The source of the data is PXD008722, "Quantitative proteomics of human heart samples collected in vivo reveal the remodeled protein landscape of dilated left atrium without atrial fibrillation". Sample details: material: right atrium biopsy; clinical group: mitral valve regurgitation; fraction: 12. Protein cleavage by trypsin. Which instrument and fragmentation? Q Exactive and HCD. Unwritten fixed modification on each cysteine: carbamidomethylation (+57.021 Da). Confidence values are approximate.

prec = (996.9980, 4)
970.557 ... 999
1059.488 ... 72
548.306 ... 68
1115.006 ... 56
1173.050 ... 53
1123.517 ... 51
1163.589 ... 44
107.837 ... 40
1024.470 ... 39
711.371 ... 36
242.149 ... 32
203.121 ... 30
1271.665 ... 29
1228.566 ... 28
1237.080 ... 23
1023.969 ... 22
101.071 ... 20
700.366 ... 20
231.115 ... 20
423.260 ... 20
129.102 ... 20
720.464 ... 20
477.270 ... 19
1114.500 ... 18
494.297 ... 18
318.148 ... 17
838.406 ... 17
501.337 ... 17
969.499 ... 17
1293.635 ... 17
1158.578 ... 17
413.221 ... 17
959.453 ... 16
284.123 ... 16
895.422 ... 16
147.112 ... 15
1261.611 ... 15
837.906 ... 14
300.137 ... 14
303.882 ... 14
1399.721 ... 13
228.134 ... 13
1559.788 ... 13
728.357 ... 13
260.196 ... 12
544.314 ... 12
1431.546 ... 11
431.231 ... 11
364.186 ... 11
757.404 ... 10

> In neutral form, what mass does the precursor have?
Neutral mass: 3983.963 Da; formula: (m/z − 1.00728) × 4.

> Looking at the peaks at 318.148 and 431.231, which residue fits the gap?
Difference 113.083, in line with leucine or isoleucine (L/I) (residue mass 113.084).

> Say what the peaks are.
101.07 [imm(Q)], 129.10 [y1-H2O], 147.11 [y1], 203.12 [a2], 231.12 [b2], 260.20 [y2], 300.14 [b3-H2O], 318.15 [b3], 413.22 [b4-H2O], 431.23 [b4], 501.34 [y4], 544.31 [b5], 700.37 [b12^2+], 837.91 [y14^2+], 838.41 [y14^2+ isotope], 895.42 [y15^2+], 959.45 [y16^2+], 1023.97 [y17^2+], 1024.47 [y17^2+ isotope], 1059.49 [y18^2+], 1115.01 [y19-NH3^2+], 1123.52 [y19^2+], 1158.58 [b10], 1173.05 [y20^2+], 1228.57 [y21-NH3^2+], 1237.08 [y21^2+], 1261.61 [y10], 1271.67 [b11], 1399.72 [b12]

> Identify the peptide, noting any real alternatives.
1. MVSLLQEKNDLQLQVQAEQDNLADAEERCDQLIK, 0.99

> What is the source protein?
Myosin-7 (MYH7, P12883), residues 877 to 910.